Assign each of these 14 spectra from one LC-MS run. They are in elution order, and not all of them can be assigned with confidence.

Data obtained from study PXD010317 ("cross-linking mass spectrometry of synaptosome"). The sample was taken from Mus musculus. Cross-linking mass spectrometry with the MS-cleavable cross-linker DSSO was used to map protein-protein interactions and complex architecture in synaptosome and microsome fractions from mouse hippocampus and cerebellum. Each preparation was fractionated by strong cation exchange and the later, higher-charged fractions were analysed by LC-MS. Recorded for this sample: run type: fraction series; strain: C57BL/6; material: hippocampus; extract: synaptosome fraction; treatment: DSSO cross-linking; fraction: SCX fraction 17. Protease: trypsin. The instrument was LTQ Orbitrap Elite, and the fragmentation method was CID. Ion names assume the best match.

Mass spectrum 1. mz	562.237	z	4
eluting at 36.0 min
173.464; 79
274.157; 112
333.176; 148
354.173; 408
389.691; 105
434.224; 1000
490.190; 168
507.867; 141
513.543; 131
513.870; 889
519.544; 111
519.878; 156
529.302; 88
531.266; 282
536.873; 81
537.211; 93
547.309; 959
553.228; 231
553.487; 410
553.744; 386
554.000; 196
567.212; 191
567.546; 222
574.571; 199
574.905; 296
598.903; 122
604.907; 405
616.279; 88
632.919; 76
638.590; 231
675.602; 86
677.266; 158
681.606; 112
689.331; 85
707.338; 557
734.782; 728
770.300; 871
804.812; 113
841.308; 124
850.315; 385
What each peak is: 274.157 y5²⁺; 333.176 y3; 354.173 y6²⁺; 389.691 y7²⁺; 434.224 y4; 490.190 b14³⁺; 513.870 b15³⁺; 529.302 y5-H2O; 547.309 y5; 567.212 b16³⁺; 567.546 b16³⁺ iso1; 604.907 b17³⁺; 638.590 b18³⁺; 677.266 b13²⁺; 681.606 b19³⁺; 689.331 y6-H2O; 707.338 y6; 734.782 b14²⁺; 770.300 b15²⁺; 841.308 b16-H2O²⁺; 850.315 b16²⁺
Hits:
* GHETSGNTDHSTEN[Deamidated]AC[Carbamidomethyl]LTEGK, probability 60%
* GHETSGN[Deamidated]TDHSTENAC[Carbamidomethyl]LTEGK, probability 25%
Protein's organism: Mus musculus

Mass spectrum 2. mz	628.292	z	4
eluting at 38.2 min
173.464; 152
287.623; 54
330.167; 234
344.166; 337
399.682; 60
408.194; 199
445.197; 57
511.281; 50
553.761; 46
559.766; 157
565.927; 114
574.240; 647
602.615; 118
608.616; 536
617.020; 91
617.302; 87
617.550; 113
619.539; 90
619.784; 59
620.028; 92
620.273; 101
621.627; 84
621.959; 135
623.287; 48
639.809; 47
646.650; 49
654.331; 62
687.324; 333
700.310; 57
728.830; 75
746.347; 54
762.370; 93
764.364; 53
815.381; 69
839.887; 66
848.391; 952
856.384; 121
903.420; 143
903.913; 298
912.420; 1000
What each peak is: 287.623 b4²⁺; 344.166 b5²⁺; 399.682 b6-NH3²⁺; 408.194 b6²⁺; 445.197 b3; 565.927 y16³⁺; 574.240 b4; 608.616 y17³⁺; 654.331 y12²⁺; 687.324 b5; 762.370 y14²⁺; 815.381 b6; 839.887 y16-NH3²⁺; 848.391 y16²⁺; 903.420 y17-H2O²⁺; 903.913 y17-NH3²⁺; 912.420 y17²⁺
Hits:
* RC[Carbamidomethyl]QEIQN[Deamidated]GSESEVSASQRTQSK, probability 85%
Calculated monoisotopic mass: 2509.1463 Da
Protein's organism: Mus musculus
Order taken from the database: R1-Q3, N7-G8, S9-E10, S11-K22

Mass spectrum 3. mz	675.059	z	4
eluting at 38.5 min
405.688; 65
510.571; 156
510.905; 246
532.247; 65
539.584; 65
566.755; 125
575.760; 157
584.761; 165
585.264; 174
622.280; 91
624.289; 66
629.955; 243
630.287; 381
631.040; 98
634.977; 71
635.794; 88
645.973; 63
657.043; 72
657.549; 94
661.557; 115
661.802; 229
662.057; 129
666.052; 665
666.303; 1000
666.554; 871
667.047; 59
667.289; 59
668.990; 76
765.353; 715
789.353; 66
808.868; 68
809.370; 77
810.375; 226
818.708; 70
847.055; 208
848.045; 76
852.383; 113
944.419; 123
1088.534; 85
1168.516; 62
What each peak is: 405.688 b8²⁺; 510.571 y13³⁺; 510.905 y13³⁺ iso1; 532.247 b11-H2O²⁺; 539.584 y14³⁺; 575.760 b12-H2O²⁺; 584.761 b12²⁺; 585.264 b12²⁺ iso1; 624.289 b13-H2O²⁺; 629.955 y17³⁺; 630.287 y17³⁺ iso1; 667.289 y11²⁺; 765.353 y13²⁺; 808.868 y14²⁺; 809.370 y14²⁺ iso1; 810.375 b8; 847.055 y23³⁺; 852.383 y15²⁺; 944.419 y17²⁺; 1168.516 b12
Hits:
* ASSSYRGTPSSSPVSPQES[Phospho]PKHESK, probability 30%
* ASSSYRGTPSSSPVSPQESPKHES[Phospho]K, probability 20%
* ASSSYRGTPSSSPVS[Phospho]PQESPKHESK, probability 10%

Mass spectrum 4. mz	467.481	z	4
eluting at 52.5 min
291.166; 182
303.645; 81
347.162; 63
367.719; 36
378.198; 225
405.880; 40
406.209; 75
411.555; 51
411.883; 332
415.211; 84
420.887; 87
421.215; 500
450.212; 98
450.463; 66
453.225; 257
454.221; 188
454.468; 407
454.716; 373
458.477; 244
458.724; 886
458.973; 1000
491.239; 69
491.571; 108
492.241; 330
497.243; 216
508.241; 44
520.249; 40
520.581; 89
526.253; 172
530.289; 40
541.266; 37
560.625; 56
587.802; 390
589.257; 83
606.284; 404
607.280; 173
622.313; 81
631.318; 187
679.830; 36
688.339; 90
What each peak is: 291.166 y3; 303.645 y6²⁺; 347.162 y7²⁺; 367.719 b6²⁺; 378.198 y4; 421.215 b12³⁺; 492.241 y5; 497.243 b14³⁺; 526.253 b15³⁺; 530.289 b10²⁺; 587.802 b11²⁺; 589.257 y6-NH3; 606.284 y6; 622.313 b12-H2O²⁺; 631.318 b12²⁺; 679.830 b13-NH3²⁺; 688.339 b13²⁺
Hits:
* DLVHRLPGGNN[Deamidated]SNNSGSK, probability 70%
* DLVHRLPGGN[Deamidated]NSNNSGSK, probability 15%
Protein's organism: Mus musculus

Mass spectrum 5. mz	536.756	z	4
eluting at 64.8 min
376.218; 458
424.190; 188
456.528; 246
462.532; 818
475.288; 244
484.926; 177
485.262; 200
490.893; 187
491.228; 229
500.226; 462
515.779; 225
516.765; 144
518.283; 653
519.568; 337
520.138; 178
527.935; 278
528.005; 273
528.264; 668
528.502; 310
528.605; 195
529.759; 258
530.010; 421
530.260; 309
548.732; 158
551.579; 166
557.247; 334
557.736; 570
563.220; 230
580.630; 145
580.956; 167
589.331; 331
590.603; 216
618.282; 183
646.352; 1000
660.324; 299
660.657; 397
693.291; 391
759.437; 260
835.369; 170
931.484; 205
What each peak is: 376.218 y4; 424.190 b12³⁺; 462.532 b13³⁺; 475.288 y5; 484.926 y14³⁺; 485.262 y14³⁺ iso1; 500.226 b14³⁺; 515.779 y11²⁺; 527.935 y15³⁺; 548.732 b10-H2O²⁺; 557.247 b16³⁺; 557.736 b10²⁺; 563.220 b6; 589.331 y6; 646.352 y7; 660.324 y20³⁺; 660.657 y20³⁺ iso1; 693.291 b13²⁺; 759.437 y8; 835.369 b16²⁺; 931.484 y10
Hits:
* [Formyl]-HGGPADEERHVGDLGNVTAGK, probability 75%

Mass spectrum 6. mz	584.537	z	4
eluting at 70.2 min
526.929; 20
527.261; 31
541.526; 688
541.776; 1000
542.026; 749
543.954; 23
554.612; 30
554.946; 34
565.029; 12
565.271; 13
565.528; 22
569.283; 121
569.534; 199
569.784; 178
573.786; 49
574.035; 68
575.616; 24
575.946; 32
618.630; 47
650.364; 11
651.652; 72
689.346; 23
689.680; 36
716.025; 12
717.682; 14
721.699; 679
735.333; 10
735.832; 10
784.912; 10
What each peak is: none
Hits: unidentified

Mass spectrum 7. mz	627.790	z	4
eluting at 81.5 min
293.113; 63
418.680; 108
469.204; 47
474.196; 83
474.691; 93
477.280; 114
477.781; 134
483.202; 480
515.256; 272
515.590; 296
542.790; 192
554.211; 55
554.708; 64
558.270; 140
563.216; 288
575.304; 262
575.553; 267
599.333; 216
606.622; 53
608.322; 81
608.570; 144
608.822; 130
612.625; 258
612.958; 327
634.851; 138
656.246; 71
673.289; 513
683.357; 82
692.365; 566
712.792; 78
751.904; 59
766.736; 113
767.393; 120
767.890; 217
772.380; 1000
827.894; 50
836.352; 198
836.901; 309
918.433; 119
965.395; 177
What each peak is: 293.113 internal-EY; 418.680 b7²⁺; 474.196 b8-H2O²⁺; 474.691 b8-NH3²⁺; 483.202 b8²⁺; 515.256 y14³⁺; 515.590 y14³⁺ iso1; 542.790 y10²⁺; 554.211 b9-H2O²⁺; 554.708 b9-NH3²⁺; 558.270 y15³⁺; 563.216 b9²⁺; 599.333 y11²⁺; 612.625 y16³⁺; 612.958 y16³⁺ iso1; 634.851 y12²⁺; 656.246 b11²⁺; 673.289 b6; 683.357 y13-H2O²⁺; 692.365 y13²⁺; 712.792 b12²⁺; 772.380 y14²⁺; 827.894 y15-H2O²⁺; 836.352 b7; 836.901 y15²⁺; 918.433 y16²⁺; 965.395 b8
Hits:
* RDQSGEYEC[Carbamidomethyl]S[Formyl]ALNDVAAPDVRK, probability 40%

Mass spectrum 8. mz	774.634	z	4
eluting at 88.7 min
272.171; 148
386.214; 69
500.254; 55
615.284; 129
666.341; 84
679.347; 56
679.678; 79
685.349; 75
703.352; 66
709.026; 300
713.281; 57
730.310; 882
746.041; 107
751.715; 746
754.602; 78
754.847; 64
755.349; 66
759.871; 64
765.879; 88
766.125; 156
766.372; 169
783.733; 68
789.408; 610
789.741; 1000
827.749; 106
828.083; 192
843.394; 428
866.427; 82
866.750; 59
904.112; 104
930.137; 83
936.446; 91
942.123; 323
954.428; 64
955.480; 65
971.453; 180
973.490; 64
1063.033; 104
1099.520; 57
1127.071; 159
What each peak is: 272.171 y2; 386.214 y3; 500.254 y4; 615.284 y5; 666.341 b17³⁺; 685.349 b18³⁺; 709.026 b19³⁺; 713.281 y6-NH3; 730.310 y6; 751.715 b20³⁺; 789.408 b21³⁺; 789.741 b21³⁺ iso1; 827.749 b22³⁺; 828.083 b22³⁺ iso1; 843.394 y7; 904.112 b24³⁺; 942.123 b25³⁺; 954.428 y8-NH3; 971.453 y8; 1063.033 b19²⁺; 1099.520 y10; 1127.071 b20²⁺
Hits:
* [Carbamyl]-HQPPPIRNLHQSNFSLSGAQIDDNNPR, probability 30%

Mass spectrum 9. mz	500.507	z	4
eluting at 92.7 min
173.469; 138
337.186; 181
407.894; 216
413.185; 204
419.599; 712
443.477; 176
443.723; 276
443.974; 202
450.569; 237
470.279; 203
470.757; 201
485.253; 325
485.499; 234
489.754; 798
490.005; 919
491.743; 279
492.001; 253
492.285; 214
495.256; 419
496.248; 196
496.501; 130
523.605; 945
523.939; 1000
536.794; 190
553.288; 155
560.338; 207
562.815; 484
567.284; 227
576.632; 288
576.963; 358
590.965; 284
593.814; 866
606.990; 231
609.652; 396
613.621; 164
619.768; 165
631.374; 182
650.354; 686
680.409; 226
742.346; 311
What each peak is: 450.569 y12³⁺; 496.248 precursor-NH3⁴⁺; 496.501 precursor-NH3⁴⁺ iso1; 560.338 y5; 593.814 y11²⁺; 619.768 b10-NH3²⁺; 631.374 y6
Hits:
* [Carbamyl]-HLNLEYHSSMIADAVKK, probability 30%

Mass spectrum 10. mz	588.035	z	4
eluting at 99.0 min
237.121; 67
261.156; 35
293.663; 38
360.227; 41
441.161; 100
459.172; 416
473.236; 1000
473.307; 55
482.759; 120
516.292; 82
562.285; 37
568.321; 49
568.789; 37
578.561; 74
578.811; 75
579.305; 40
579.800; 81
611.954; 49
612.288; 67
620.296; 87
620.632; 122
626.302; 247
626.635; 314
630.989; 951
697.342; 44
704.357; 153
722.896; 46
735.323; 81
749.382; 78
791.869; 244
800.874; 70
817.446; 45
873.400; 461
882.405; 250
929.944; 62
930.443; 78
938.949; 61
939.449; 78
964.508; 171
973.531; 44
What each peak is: 237.121 y4²⁺; 261.156 y2; 293.663 y5²⁺; 441.161 b4-H2O; 459.172 b4; 473.236 y4; 626.302 b15³⁺; 626.635 b15³⁺ iso1; 630.989 y15³⁺; 735.323 b12-H2O²⁺; 749.382 y6; 791.869 b13-H2O²⁺; 800.874 b13²⁺; 873.400 b14-H2O²⁺; 882.405 b14²⁺; 929.944 b15-H2O²⁺; 930.443 b15-NH3²⁺; 938.949 b15²⁺; 939.449 b15²⁺ iso1
Hits:
* EVDDPRKPNC[Carbamidomethyl]FELYIPN[Deamidated]NK, probability 45%
* EVDDPRKPNC[Carbamidomethyl]FELYIPNN[Deamidated]K, probability 40%

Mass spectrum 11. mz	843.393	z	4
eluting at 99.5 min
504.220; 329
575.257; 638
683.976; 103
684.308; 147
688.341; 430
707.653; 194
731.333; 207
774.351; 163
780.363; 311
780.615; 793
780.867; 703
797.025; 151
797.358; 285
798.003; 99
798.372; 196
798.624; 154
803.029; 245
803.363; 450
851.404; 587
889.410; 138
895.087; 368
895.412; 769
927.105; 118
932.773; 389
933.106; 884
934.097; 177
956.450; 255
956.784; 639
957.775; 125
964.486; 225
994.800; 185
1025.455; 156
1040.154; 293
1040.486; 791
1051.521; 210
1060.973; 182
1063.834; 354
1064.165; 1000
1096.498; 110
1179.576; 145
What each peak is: 504.220 y4; 575.257 y5; 683.976 b21³⁺; 684.308 b21³⁺ iso1; 688.341 y6; 707.653 b22³⁺; 731.333 b23³⁺; 803.029 b25³⁺; 803.363 b25³⁺ iso1; 851.404 y7; 895.087 b27³⁺; 932.773 b28³⁺; 933.106 b28³⁺ iso1; 956.450 b29³⁺; 956.784 b29³⁺ iso1; 964.486 y8; 1025.455 b21²⁺; 1040.154 b31³⁺; 1040.486 b31³⁺ iso1; 1051.521 y9; 1060.973 b22²⁺; 1063.834 b32³⁺; 1064.165 b32³⁺ iso1; 1096.498 b23²⁺; 1179.576 y10
Hits:
* RAEMN[Deamidated]GLAAQGRYEGSGDGGAAAQSLYIANHAY, probability 55%
* R[Deamidated]AEMNGLAAQGRYEGSGDGGAAAQSLYIANHAY, probability 5%
* RAEMNGLAAQGR[Deamidated]YEGSGDGGAAAQSLYIANHAY, probability 5%

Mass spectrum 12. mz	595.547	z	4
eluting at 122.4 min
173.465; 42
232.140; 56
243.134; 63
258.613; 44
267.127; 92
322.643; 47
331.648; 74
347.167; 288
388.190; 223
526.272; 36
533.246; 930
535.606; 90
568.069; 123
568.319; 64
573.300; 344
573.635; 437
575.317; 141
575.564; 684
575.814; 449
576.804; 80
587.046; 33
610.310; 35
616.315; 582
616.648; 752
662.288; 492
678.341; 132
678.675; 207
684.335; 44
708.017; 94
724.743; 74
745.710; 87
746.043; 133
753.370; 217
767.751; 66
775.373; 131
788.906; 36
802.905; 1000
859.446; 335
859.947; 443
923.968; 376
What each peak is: 232.140 y2; 243.134 internal-LE; 258.613 y4-NH3²⁺; 267.127 y4²⁺; 322.643 y5-H2O²⁺; 331.648 y5²⁺; 347.167 y3; 388.190 y6²⁺; 533.246 y4; 535.606 b16³⁺; 573.300 b17³⁺; 573.635 b17³⁺ iso1; 616.315 b18³⁺; 616.648 b18³⁺ iso1; 662.288 y5; 678.341 b19³⁺; 678.675 b19³⁺ iso1; 684.335 y18³⁺; 708.017 y19³⁺; 745.710 y20³⁺; 746.043 y20³⁺ iso1; 753.370 b15²⁺; 775.373 y6; 802.905 b16²⁺; 859.446 b17²⁺; 859.947 b17²⁺ iso1; 923.968 b18²⁺
Hits:
* GSLADTVGHLRPGDEVLEWN[Deamidated]GR, probability 90%
Calculated monoisotopic mass: 2378.1615 Da
Protein's organism: Mus musculus
Order taken from the database: G1-S2, D5-E15, G21-R22

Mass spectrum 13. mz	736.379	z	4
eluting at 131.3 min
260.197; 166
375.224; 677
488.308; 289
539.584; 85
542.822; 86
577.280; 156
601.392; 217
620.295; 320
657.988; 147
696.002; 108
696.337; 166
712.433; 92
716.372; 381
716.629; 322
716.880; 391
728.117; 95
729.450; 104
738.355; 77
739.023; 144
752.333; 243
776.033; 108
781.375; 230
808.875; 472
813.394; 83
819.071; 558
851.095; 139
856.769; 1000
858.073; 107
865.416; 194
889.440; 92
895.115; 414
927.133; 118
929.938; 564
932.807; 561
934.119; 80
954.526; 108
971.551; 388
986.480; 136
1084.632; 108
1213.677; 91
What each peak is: 260.197 y2; 375.224 y3; 488.308 y4; 539.584 b16³⁺; 542.822 y9²⁺; 577.280 b17³⁺; 601.392 y5; 620.295 b18³⁺; 657.988 b19³⁺; 696.002 b20³⁺; 696.337 b20³⁺ iso1; 729.450 y6; 738.355 b7; 752.333 b15²⁺; 781.375 b22³⁺; 808.875 b16²⁺; 819.071 b23³⁺; 856.769 b24³⁺; 865.416 b17²⁺; 895.115 b25³⁺; 929.938 b18²⁺; 932.807 b26³⁺; 954.526 y8-NH3; 971.551 y8; 986.480 b19²⁺; 1084.632 y9; 1213.677 y10
Hits:
* NPPSARN[Deamidated]GGHEADAQILELNQQLLDLK, probability 65%
* N[Deamidated]PPSARNGGHEADAQILELNQQLLDLK, probability 30%
Protein's organism: Mus musculus

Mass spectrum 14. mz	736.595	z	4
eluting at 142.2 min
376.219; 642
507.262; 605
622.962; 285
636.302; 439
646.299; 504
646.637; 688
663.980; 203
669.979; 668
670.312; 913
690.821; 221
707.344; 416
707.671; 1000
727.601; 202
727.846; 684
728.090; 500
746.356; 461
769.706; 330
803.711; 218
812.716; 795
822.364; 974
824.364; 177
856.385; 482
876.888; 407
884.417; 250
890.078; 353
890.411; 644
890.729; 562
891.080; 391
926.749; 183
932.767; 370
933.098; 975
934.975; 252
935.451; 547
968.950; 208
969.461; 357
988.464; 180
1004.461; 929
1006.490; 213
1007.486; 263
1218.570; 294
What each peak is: 376.219 y3; 507.262 y4; 636.302 y5; 646.299 b19³⁺; 646.637 b19³⁺ iso1; 669.979 b20³⁺; 670.312 b20³⁺ iso1; 690.821 b14²⁺; 707.344 y6; 707.671 b21³⁺; 769.706 b23³⁺; 812.716 b24³⁺; 822.364 y7; 856.385 b25³⁺; 876.888 b17²⁺; 890.078 b26³⁺; 890.411 b26³⁺ iso1; 932.767 b27³⁺; 933.098 b27³⁺ iso1; 935.451 y8; 968.950 b19²⁺; 988.464 y9-H2O; 1004.461 b20²⁺; 1006.490 y9; 1007.486 y9 iso1; 1218.570 b24²⁺
Hits:
* KSEPSSPDHGSSAIEQDLAALDAEMTQK via the M+1 peak, probability 90%
Calculated monoisotopic mass: 2941.3611 Da
Order taken from the database: K1-I14, E15-D17, L18-A19